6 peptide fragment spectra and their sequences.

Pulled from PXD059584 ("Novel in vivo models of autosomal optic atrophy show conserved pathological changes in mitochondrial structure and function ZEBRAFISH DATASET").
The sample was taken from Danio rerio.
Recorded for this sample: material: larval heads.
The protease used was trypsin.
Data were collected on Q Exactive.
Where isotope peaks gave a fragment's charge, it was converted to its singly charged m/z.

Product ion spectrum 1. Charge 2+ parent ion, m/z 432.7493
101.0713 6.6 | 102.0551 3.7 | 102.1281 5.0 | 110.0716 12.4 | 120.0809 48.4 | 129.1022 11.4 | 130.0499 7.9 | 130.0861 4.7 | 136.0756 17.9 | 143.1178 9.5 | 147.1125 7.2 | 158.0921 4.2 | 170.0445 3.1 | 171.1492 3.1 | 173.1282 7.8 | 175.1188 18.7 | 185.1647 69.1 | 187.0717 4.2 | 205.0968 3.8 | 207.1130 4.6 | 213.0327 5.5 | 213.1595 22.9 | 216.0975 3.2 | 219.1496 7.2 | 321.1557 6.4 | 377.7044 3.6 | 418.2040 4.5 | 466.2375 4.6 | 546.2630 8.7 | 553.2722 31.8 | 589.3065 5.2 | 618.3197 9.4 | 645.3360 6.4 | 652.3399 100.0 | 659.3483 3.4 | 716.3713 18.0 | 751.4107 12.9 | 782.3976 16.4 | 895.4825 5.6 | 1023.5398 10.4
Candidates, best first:
1. LVVSQYR 90%
PTMs: none
Matched intensity: 55%
Bond coverage: 5 of 6
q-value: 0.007
Order taken from the database: Q5-Y6
Ions assigned:
101.0713 6.6 [imm. Q] | 102.0551 3.7 [n/a] | 102.1281 5.0 [n/a] | 110.0716 12.4 [n/a] | 120.0809 48.4 [n/a] | 129.1022 11.4 [n/a] | 130.0499 7.9 [n/a] | 130.0861 4.7 [n/a] | 136.0756 17.9 [imm. Y] | 143.1178 9.5 [n/a] | 147.1125 7.2 [n/a] | 158.0921 4.2 [y1-NH3] | 170.0445 3.1 [n/a] | 171.1492 3.1 [n/a] | 173.1282 7.8 [n/a] | 175.1188 18.7 [y1] | 185.1647 69.1 [a2] | 187.0717 4.2 [n/a] | 205.0968 3.8 [n/a] | 207.1130 4.6 [n/a] | 213.0327 5.5 [n/a] | 213.1595 22.9 [b2] | 216.0975 3.2 [internal-SQ] | 219.1496 7.2 [n/a] | 321.1557 6.4 [y2-NH3] | 377.7044 3.6 [n/a] | 418.2040 4.5 [n/a] | 466.2375 4.6 [y3] | 546.2630 8.7 [n/a] | 553.2722 31.8 [y4] | 589.3065 5.2 [n/a] | 618.3197 9.4 [n/a] | 645.3360 6.4 [n/a] | 652.3399 100.0 [y5] | 659.3483 3.4 [n/a] | 716.3713 18.0 [n/a] | 751.4107 12.9 [y6] | 782.3976 16.4 [n/a] | 895.4825 5.6 [n/a] | 1023.5398 10.4 [n/a]

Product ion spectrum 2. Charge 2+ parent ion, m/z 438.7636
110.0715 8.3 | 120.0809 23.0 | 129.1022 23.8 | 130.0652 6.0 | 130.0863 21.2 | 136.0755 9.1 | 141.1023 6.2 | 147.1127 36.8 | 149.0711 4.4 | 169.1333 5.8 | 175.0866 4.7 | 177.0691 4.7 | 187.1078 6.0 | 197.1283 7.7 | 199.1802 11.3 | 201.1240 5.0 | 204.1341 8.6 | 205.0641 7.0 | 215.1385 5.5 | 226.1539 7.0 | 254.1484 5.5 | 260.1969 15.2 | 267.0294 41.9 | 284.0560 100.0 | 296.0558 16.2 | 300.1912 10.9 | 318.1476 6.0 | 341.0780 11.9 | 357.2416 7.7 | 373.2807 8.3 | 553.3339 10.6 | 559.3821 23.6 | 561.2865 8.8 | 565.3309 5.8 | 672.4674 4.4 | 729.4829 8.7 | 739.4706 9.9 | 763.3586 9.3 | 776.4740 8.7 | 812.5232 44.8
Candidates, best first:
1. M[+15.9949]GISVLIK 95%
PTMs: oxidation on M1
Matched intensity: 33%
Bond coverage: 6 of 7
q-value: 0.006
Order taken from the database: S4-V5
Ions assigned:
110.0715 8.3 [n/a] | 120.0809 23.0 [n/a] | 129.1022 23.8 [y1-H2O] | 130.0652 6.0 [n/a] | 130.0863 21.2 [y1-NH3] | 136.0755 9.1 [n/a] | 141.1023 6.2 [n/a] | 147.1127 36.8 [y1] | 149.0711 4.4 [n/a] | 169.1333 5.8 [n/a] | 175.0866 4.7 [n/a] | 177.0691 4.7 [a2] | 187.1078 6.0 [n/a] | 197.1283 7.7 [n/a] | 199.1802 11.3 [n/a] | 201.1240 5.0 [n/a] | 204.1341 8.6 [n/a] | 205.0641 7.0 [b2] | 215.1385 5.5 [n/a] | 226.1539 7.0 [n/a] | 254.1484 5.5 [b3-CH4SO] | 260.1969 15.2 [y2] | 267.0294 41.9 [n/a] | 284.0560 100.0 [n/a] | 296.0558 16.2 [n/a] | 300.1912 10.9 [internal-ISV] | 318.1476 6.0 [b3] | 341.0780 11.9 [n/a] | 357.2416 7.7 [n/a] | 373.2807 8.3 [y3] | 553.3339 10.6 [b6-CH4SO] | 559.3821 23.6 [y5] | 561.2865 8.8 [n/a] | 565.3309 5.8 [n/a] | 672.4674 4.4 [y6] | 729.4829 8.7 [y7] | 739.4706 9.9 [n/a] | 763.3586 9.3 [n/a] | 776.4740 8.7 [n/a] | 812.5232 44.8 [n/a]

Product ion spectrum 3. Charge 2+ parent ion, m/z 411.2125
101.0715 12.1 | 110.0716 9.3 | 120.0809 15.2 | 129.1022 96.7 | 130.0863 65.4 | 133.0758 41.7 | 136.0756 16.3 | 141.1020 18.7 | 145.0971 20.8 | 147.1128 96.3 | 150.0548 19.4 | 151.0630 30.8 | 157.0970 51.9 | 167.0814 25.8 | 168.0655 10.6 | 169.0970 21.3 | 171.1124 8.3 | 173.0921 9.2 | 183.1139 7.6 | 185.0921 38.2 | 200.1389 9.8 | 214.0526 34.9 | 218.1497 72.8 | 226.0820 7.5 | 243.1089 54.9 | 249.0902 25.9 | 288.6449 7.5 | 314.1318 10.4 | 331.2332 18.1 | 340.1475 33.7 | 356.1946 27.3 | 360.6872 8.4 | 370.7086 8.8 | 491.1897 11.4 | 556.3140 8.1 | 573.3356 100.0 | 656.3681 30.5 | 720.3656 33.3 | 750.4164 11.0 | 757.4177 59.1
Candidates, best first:
1. TM[+15.9949]NQIAK 90%
PTMs: oxidation on M2
Matched intensity: 55%
Bond coverage: 5 of 6
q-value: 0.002
Order taken from the database: N3-Q4
Ions assigned:
101.0715 12.1 [imm. Q] | 110.0716 9.3 [n/a] | 120.0809 15.2 [n/a] | 129.1022 96.7 [y1-H2O] | 130.0863 65.4 [y1-NH3] | 133.0758 41.7 [n/a] | 136.0756 16.3 [n/a] | 141.1020 18.7 [n/a] | 145.0971 20.8 [n/a] | 147.1128 96.3 [y1] | 150.0548 19.4 [n/a] | 151.0630 30.8 [n/a] | 157.0970 51.9 [n/a] | 167.0814 25.8 [n/a] | 168.0655 10.6 [n/a] | 169.0970 21.3 [n/a] | 171.1124 8.3 [n/a] | 173.0921 9.2 [n/a] | 183.1139 7.6 [n/a] | 185.0921 38.2 [b2-CH4SO] | 200.1389 9.8 [y2-H2O] | 214.0526 34.9 [n/a] | 218.1497 72.8 [y2] | 226.0820 7.5 [n/a] | 243.1089 54.9 [n/a] | 249.0902 25.9 [b2] | 288.6449 7.5 [n/a] | 314.1318 10.4 [n/a] | 331.2332 18.1 [y3] | 340.1475 33.7 [n/a] | 356.1946 27.3 [internal-NQI] | 360.6872 8.4 [y6^2] | 370.7086 8.8 [n/a] | 491.1897 11.4 [b4] | 556.3140 8.1 [y5-NH3] | 573.3356 100.0 [y5] | 656.3681 30.5 [y6-CH4SO] | 720.3656 33.3 [y6] | 750.4164 11.0 [n/a] | 757.4177 59.1 [n/a]

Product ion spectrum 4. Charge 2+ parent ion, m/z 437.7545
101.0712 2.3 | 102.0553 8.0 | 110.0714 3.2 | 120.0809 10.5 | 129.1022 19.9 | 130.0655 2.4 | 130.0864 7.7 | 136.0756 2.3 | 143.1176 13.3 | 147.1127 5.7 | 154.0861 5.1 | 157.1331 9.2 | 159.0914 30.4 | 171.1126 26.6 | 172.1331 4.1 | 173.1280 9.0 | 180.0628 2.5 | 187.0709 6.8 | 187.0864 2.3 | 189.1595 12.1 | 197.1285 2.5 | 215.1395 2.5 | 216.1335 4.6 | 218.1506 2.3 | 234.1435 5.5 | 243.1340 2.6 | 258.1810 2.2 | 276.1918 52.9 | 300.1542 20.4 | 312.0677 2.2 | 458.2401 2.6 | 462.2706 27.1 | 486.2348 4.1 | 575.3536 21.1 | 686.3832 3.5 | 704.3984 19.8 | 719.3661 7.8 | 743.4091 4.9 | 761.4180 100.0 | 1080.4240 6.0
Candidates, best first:
1. IGETQKAK 85%
PTMs: none
Matched intensity: 55%
Bond coverage: 5 of 7
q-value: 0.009
Order taken from the database: T4-K6
Ions assigned:
101.0712 2.3 [imm. Q] | 102.0553 8.0 [imm. E] | 110.0714 3.2 [n/a] | 120.0809 10.5 [n/a] | 129.1022 19.9 [y1-H2O] | 130.0655 2.4 [n/a] | 130.0864 7.7 [y1-NH3] | 136.0756 2.3 [n/a] | 143.1176 13.3 [a2] | 147.1127 5.7 [y1] | 154.0861 5.1 [n/a] | 157.1331 9.2 [n/a] | 159.0914 30.4 [n/a] | 171.1126 26.6 [b2] | 172.1331 4.1 [n/a] | 173.1280 9.0 [n/a] | 180.0628 2.5 [n/a] | 187.0709 6.8 [internal-GE] | 187.0864 2.3 [n/a] | 189.1595 12.1 [n/a] | 197.1285 2.5 [n/a] | 215.1395 2.5 [n/a] | 216.1335 4.6 [n/a] | 218.1506 2.3 [y2] | 234.1435 5.5 [n/a] | 243.1340 2.6 [n/a] | 258.1810 2.2 [n/a] | 276.1918 52.9 [n/a] | 300.1542 20.4 [b3] | 312.0677 2.2 [n/a] | 458.2401 2.6 [n/a] | 462.2706 27.1 [n/a] | 486.2348 4.1 [n/a] | 575.3536 21.1 [y5] | 686.3832 3.5 [y6-H2O] | 704.3984 19.8 [y6] | 719.3661 7.8 [n/a] | 743.4091 4.9 [y7-H2O] | 761.4180 100.0 [y7] | 1080.4240 6.0 [n/a]

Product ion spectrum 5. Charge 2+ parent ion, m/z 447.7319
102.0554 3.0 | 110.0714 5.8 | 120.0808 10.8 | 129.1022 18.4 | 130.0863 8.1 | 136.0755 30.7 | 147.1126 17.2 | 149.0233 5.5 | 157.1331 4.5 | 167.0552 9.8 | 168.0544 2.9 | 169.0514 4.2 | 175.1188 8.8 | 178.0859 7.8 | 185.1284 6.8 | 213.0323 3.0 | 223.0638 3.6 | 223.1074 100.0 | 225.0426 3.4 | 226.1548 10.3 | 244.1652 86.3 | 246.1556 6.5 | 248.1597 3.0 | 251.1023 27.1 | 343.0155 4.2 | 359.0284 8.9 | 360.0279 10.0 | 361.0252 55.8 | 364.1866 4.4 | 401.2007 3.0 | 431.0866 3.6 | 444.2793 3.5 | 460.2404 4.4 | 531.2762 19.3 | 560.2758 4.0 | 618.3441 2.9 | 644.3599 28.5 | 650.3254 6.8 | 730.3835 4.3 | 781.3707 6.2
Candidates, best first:
1. SYLATDPK 85%
PTMs: none
Matched intensity: 66%
Bond coverage: 5 of 7
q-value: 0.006
Order taken from the database: S1-Y2, T5-D6
Ions assigned:
102.0554 3.0 [n/a] | 110.0714 5.8 [n/a] | 120.0808 10.8 [n/a] | 129.1022 18.4 [y1-H2O] | 130.0863 8.1 [y1-NH3] | 136.0755 30.7 [imm. Y] | 147.1126 17.2 [y1] | 149.0233 5.5 [n/a] | 157.1331 4.5 [internal-LA-CO] | 167.0552 9.8 [n/a] | 168.0544 2.9 [n/a] | 169.0514 4.2 [n/a] | 175.1188 8.8 [n/a] | 178.0859 7.8 [n/a] | 185.1284 6.8 [internal-LA] | 213.0323 3.0 [n/a] | 223.0638 3.6 [n/a] | 223.1074 100.0 [a2] | 225.0426 3.4 [n/a] | 226.1548 10.3 [y2-H2O] | 244.1652 86.3 [y2] | 246.1556 6.5 [n/a] | 248.1597 3.0 [n/a] | 251.1023 27.1 [b2] | 343.0155 4.2 [n/a] | 359.0284 8.9 [n/a] | 360.0279 10.0 [n/a] | 361.0252 55.8 [n/a] | 364.1866 4.4 [b3] | 401.2007 3.0 [internal-LATD] | 431.0866 3.6 [n/a] | 444.2793 3.5 [n/a] | 460.2404 4.4 [y4] | 531.2762 19.3 [y5] | 560.2758 4.0 [n/a] | 618.3441 2.9 [n/a] | 644.3599 28.5 [y6] | 650.3254 6.8 [n/a] | 730.3835 4.3 [n/a] | 781.3707 6.2 [n/a]

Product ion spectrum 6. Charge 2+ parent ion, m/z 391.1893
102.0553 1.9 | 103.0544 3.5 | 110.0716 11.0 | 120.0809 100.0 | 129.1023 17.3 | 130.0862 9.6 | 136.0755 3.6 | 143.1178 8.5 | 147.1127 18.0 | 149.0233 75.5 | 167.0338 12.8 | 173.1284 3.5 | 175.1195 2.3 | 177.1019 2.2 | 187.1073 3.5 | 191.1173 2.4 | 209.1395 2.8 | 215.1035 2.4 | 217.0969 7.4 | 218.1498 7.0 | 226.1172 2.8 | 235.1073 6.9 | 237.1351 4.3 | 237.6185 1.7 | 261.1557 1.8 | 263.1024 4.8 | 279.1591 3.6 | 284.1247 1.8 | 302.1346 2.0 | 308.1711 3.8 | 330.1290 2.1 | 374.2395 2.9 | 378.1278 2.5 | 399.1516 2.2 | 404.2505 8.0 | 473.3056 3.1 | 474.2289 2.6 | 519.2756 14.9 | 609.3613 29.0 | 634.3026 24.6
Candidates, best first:
1. FDDVSAK 85%
PTMs: none
Matched intensity: 54%
Bond coverage: 5 of 6
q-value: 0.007
Order taken from the database: V4-S5
Ions assigned:
102.0553 1.9 [n/a] | 103.0544 3.5 [n/a] | 110.0716 11.0 [n/a] | 120.0809 100.0 [imm. F] | 129.1023 17.3 [y1-H2O] | 130.0862 9.6 [y1-NH3] | 136.0755 3.6 [n/a] | 143.1178 8.5 [n/a] | 147.1127 18.0 [y1] | 149.0233 75.5 [n/a] | 167.0338 12.8 [n/a] | 173.1284 3.5 [n/a] | 175.1195 2.3 [n/a] | 177.1019 2.2 [n/a] | 187.1073 3.5 [internal-VS] | 191.1173 2.4 [n/a] | 209.1395 2.8 [n/a] | 215.1035 2.4 [internal-DV] | 217.0969 7.4 [n/a] | 218.1498 7.0 [y2] | 226.1172 2.8 [n/a] | 235.1073 6.9 [a2] | 237.1351 4.3 [n/a] | 237.6185 1.7 [n/a] | 261.1557 1.8 [n/a] | 263.1024 4.8 [b2] | 279.1591 3.6 [n/a] | 284.1247 1.8 [internal-DVS-H2O] | 302.1346 2.0 [internal-DVS] | 308.1711 3.8 [n/a] | 330.1290 2.1 [internal-DDV] | 374.2395 2.9 [n/a] | 378.1278 2.5 [b3] | 399.1516 2.2 [n/a] | 404.2505 8.0 [y4] | 473.3056 3.1 [n/a] | 474.2289 2.6 [n/a] | 519.2756 14.9 [y5] | 609.3613 29.0 [n/a] | 634.3026 24.6 [y6]